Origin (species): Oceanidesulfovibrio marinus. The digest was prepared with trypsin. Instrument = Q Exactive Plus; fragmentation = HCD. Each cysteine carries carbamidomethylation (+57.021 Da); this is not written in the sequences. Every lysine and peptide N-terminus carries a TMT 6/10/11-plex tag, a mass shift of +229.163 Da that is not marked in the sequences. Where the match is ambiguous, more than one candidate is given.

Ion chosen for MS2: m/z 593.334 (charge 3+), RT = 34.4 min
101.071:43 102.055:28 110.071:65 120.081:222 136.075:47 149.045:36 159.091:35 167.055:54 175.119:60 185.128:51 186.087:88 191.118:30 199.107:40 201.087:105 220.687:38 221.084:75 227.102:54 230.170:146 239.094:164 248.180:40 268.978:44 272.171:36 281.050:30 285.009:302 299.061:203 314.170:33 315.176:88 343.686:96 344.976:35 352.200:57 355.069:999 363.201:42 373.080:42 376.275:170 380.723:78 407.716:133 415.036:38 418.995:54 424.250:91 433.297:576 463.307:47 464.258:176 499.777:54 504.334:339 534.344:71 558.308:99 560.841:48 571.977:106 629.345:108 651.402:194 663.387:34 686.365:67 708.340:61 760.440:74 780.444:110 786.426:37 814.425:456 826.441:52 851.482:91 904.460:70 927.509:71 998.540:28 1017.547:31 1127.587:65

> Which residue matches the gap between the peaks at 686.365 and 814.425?
Observed 128.060, residue mass 128.059, matched to glutamine (Q).

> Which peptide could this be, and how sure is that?
AEQAGQIAEFAGK (secure)

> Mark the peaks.
imm Q 101.071 | imm E 102.055 | imm F 120.081 | cleaved tag 230.170 | internal IAE 314.170 | y1+ 376.275 | y2+ 433.297 | y3+ 504.334 | b3+ 558.308 | b4+ 629.345 | y4+ 651.402 | b5+ 686.365 | y5+ 780.444 | a6+ 786.426 | b6+ 814.425 | y6+ 851.482 | b7+ 927.509 | b8+ 998.540 | b9+ 1127.587

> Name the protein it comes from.
Uncharacterized protein (E8L03_09630, A0ABX6NEY7), residues 161 to 173 (not unique: other genes encoding it, 1).

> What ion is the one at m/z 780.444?
The identity of the m/z 780.444 peak is y5+: the last 5 residues (EFAGK), charge 1+.

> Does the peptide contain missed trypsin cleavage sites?
None.

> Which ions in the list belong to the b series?
b3, b4, b5, b6, b7, b8 and b9.